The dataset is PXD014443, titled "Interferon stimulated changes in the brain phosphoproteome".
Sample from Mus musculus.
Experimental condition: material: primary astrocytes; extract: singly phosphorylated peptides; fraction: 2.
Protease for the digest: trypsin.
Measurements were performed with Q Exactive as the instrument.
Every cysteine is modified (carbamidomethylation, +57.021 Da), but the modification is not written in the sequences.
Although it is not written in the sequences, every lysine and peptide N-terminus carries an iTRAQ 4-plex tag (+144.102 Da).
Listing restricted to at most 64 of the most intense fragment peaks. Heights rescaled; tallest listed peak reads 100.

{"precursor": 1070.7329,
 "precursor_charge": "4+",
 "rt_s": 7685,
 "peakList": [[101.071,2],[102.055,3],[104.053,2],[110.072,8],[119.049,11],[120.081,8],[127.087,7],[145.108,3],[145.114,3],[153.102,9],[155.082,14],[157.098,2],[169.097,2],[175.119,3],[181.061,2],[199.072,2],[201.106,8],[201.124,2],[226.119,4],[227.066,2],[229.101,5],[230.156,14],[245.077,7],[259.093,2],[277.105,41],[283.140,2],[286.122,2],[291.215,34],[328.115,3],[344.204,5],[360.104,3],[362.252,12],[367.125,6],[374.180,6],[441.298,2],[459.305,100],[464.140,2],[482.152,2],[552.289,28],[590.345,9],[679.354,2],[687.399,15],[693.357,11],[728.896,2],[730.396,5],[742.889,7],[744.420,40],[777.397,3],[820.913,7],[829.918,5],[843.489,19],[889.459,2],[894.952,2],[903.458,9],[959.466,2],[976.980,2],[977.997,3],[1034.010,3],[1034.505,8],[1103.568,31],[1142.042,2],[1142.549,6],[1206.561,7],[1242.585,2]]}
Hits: {"NDKGREDPGQVSSFFNSEEAES(+79.97)GEDEDIVGPMPAK": "80%", "NDKGREDPGQVSSFFNS(+79.97)EEAESGEDEDIVGPMPAK": "5%"}
Localization is not certain.
Source protein: GPALPP motifs-containing protein 1 (Gpalpp1, Q69ZC8)
Position in protein: 125-159
Measured neutral mass: 4278.902 Da
Annotated peaks (best match): Q immonium (101.07) | E immonium (102.06) | M immonium (104.05) | F immonium (120.08) | PG-CO internal (127.09) | cleaved tag (145.11) | PG internal (155.08) | VG internal (157.10) | PA internal (169.10) | PM-CO internal (201.11) | ED-H2O internal (227.07) | PM internal (229.10) | y3²⁺ (230.16) | ED internal (245.08) | EE internal (259.09) | PGQ internal (283.14) | GPM internal (286.12) | y1 (291.22) | y5²⁺ (344.20) | DED internal (360.10) | y2 (362.25) | b2 (374.18) | y3-H2O (441.30) | y3 (459.31) | b7²⁺ (552.29) | y4 (590.35) | y5 (687.40) | b10²⁺ (693.36) | b11²⁺ (742.89) | y6 (744.42) | b12-H2O²⁺ (777.40) | b13-H2O²⁺ (820.91) | b13²⁺ (829.92) | y7 (843.49) | b14²⁺ (903.46) | b15²⁺ (976.98) | b16²⁺ (1034.01) | b7 (1103.57) | b18²⁺ (1142.04) | b19²⁺ (1206.56)